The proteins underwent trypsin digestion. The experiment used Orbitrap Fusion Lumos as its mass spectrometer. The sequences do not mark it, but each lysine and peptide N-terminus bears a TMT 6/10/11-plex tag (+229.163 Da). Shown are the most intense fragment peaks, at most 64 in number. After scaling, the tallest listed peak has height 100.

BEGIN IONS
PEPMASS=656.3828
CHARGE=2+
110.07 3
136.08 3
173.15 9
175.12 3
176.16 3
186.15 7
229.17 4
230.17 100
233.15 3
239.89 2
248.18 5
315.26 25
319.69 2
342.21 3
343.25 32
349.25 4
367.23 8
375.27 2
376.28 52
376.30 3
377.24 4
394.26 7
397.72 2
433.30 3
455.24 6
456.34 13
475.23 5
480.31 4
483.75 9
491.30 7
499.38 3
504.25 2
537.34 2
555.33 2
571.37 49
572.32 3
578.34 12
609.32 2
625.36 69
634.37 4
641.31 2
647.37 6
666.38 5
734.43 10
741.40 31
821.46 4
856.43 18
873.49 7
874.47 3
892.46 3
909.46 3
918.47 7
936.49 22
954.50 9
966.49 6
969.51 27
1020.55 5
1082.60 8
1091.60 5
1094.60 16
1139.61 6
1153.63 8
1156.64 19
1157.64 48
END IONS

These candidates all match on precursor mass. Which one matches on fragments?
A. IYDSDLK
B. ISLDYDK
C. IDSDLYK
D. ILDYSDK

D, which is ILDYSDK. How many b and y ions match? 4 for A, 6 for B, 4 for C and 12 for D.

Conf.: 99%
Peak labels: 376.28 -> y1+, 491.30 -> y2+, 578.34 -> y3+, 741.40 -> y4+, 856.43 -> y5+, 969.51 -> y6+, 343.25 -> b1+, 456.34 -> b2+, 571.37 -> b3+, 734.43 -> b4+, 821.46 -> b5+, 936.49 -> b6+, 315.26 -> a1+, 647.37 -> parent-H2O++, 136.08 -> immonium Y, 230.17 -> whole tag